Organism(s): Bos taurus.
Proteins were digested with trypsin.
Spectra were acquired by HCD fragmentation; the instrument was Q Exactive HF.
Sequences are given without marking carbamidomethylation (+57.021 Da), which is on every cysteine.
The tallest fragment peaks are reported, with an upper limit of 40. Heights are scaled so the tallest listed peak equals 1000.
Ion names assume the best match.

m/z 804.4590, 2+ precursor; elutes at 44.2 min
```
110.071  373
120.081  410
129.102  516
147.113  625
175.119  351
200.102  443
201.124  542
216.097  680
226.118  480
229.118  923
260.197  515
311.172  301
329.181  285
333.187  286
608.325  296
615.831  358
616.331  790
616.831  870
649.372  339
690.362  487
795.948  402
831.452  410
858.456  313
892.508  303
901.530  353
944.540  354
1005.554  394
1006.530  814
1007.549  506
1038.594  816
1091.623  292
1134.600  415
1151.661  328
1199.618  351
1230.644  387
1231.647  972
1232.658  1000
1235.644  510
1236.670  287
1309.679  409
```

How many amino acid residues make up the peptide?
15 residues.

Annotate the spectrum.
110.071 immonium H
129.102 y1-H2O
147.113 y1
216.097 b2
260.197 y2
311.172 b3-H2O
329.181 b3
690.362 b6-NH3
795.948 prec-NH3²⁺
901.530 y9
1006.530 b9
1038.594 y10
1235.644 b12

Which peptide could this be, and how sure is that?
NTLQLHDLATGALLK - 99%

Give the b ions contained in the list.
b2, b3, b9 and b12.

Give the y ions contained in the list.
y1, y2, y9 and y10.

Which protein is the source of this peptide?
Prolyl endopeptidase (PREP, A0A3Q1MW92), residues 380 to 394.